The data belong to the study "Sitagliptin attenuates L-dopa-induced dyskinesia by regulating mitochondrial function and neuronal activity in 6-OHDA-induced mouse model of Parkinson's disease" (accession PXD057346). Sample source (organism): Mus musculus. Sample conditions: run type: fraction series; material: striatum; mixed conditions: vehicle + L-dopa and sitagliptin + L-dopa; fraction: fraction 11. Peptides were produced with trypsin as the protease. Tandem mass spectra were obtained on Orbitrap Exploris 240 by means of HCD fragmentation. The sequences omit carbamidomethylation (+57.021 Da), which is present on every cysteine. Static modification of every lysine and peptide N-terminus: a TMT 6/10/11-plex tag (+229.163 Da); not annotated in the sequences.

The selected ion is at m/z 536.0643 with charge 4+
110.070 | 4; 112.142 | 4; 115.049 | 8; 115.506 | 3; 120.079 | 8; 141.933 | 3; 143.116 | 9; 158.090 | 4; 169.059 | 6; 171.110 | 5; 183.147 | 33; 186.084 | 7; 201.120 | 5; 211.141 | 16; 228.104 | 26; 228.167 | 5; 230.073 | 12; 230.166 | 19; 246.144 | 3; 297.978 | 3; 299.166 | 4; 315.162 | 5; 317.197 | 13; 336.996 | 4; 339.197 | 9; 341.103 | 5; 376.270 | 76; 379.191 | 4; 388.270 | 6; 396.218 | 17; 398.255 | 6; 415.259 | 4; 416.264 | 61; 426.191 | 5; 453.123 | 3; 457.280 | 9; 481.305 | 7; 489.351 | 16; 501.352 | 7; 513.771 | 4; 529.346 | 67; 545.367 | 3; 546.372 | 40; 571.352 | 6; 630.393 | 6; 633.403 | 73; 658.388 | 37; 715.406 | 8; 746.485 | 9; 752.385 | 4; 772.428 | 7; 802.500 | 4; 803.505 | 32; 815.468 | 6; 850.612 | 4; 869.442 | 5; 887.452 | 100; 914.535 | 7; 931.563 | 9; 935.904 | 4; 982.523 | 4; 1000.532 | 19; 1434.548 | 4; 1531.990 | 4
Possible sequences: {"SVLEGGDIPLQGLSGLK": "99%"}
Molecular formula: C90[13C]8H167N21[15N]2O29
Calculated monoisotopic mass: 2140.2509 Da
Intensity explained: 85%
Observed mass: 2140.228 Da
Stretches of unproven order: P9-L10
Peak labels:
110.070 | 4 (unknown); 112.142 | 4 (unknown); 115.049 | 8 (internal GG); 115.506 | 3 (unknown); 120.079 | 8 (unknown); 141.933 | 3 (unknown); 143.116 | 9 (internal GL-CO); 158.090 | 4 (internal QG-CO); 169.059 | 6 (unknown); 171.110 | 5 (internal GL); 183.147 | 33 (internal IP-CO); 186.084 | 7 (internal QG); 201.120 | 5 (internal LS); 211.141 | 16 (internal IP); 228.104 | 26 (unknown); 228.167 | 5 (unknown); 230.073 | 12 (internal GGD); 230.166 | 19 (cleaved tag); 246.144 | 3 (unknown); 297.978 | 3 (unknown); 299.166 | 4 (internal LQG); 315.162 | 5 (internal GLSG); 317.197 | 13 (b1); 336.996 | 4 (unknown); 339.197 | 9 (internal PLQ); 341.103 | 5 (unknown); 376.270 | 76 (y1); 379.191 | 4 (unknown); 388.270 | 6 (a2); 396.218 | 17 (internal PLQG); 398.255 | 6 (b2-H2O); 415.259 | 4 (unknown); 416.264 | 61 (b2); 426.191 | 5 (unknown); 453.123 | 3 (unknown); 457.280 | 9 (y7-H2O²⁺); 481.305 | 7 (unknown); 489.351 | 16 (y2); 501.352 | 7 (a3); 513.771 | 4 (unknown); 529.346 | 67 (b3); 545.367 | 3 (unknown); 546.372 | 40 (y3); 571.352 | 6 (y9²⁺); 630.393 | 6 (a4); 633.403 | 73 (y4); 658.388 | 37 (b4); 715.406 | 8 (b5); 746.485 | 9 (y5); 752.385 | 4 (unknown); 772.428 | 7 (b6); 802.500 | 4 (unknown); 803.505 | 32 (y6); 815.468 | 6 (unknown); 850.612 | 4 (unknown); 869.442 | 5 (b7-H2O); 887.452 | 100 (b7); 914.535 | 7 (y7-NH3); 931.563 | 9 (y7); 935.904 | 4 (unknown); 982.523 | 4 (b8-H2O); 1000.532 | 19 (b8); 1434.548 | 4 (unknown); 1531.990 | 4 (unknown)